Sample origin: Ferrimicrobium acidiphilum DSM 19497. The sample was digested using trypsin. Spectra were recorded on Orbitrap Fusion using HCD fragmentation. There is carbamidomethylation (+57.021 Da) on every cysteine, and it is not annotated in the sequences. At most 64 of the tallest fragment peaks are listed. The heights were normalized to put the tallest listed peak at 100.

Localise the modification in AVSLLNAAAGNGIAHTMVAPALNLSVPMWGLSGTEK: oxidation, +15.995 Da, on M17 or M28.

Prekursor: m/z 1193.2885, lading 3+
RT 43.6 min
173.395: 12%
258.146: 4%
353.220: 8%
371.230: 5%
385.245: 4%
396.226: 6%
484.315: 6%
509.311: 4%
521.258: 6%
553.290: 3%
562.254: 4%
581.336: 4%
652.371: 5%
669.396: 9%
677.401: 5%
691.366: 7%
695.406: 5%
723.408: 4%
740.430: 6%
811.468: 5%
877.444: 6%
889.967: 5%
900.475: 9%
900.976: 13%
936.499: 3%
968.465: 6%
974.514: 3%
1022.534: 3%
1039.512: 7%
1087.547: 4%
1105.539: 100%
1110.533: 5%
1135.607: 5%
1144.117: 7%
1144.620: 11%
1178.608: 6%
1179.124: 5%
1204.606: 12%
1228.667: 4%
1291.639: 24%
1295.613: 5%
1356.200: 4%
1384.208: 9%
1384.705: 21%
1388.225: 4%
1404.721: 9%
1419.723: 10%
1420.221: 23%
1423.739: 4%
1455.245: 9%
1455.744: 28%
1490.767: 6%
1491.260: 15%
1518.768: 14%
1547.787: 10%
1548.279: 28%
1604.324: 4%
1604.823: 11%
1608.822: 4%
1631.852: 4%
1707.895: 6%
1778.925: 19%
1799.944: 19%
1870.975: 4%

The modification resides on M17; written in full, AVSLLNAAAGNGIAHTM(+15.99)VAPALNLSVPMWGLSGTEK. A modification at M17 accounts for y10 at 1105.539, y12 at 1291.639 and b19 at 1778.925, whereas one at M28 does not.

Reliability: 0.99
Annotated peaks: 521.26 [y5]; 691.37 [y7]; 877.44 [y8]; 1105.54 [y10]; 1204.61 [y11]; 1291.64 [y12]; 1404.72 [y13]; 1518.77 [y14]; 1631.85 [y15]; 1799.94 [y17]; 900.48 [y17^2]; 1870.98 [y18]; 1384.21 [y27^2]; 1419.72 [y28^2]; 1455.25 [y29^2]; 1490.77 [y30^2]; 1547.79 [y31^2]; 1604.32 [y32^2]; 258.15 [b3]; 371.23 [b4]; 484.32 [b5]; 669.40 [b7]; 740.43 [b8]; 811.47 [b9]; 1608.82 [b17]; 1707.90 [b18]; 1778.93 [b19]; 889.97 [b19^2]; 1144.12 [b24^2]; 353.22 [b4-18]; 581.34 [b6-17]; 652.37 [b7-17]; 723.41 [b8-17]; 1022.53 [b12-17]; 1135.61 [b13-17]; 1179.12 [b25-17^2]; 1228.67 [b26-17^2]; 396.23 [PALN internal]; 509.31 [PALNL internal]; 900.98 [y17^2 13C]; 1144.62 [b24^2 13C]; 1384.71 [y27^2 13C]; 1420.22 [y28^2 13C]; 1455.74 [y29^2 13C]; 1491.26 [y30^2 13C]; 1548.28 [y31^2 13C]; 1604.82 [y32^2 13C]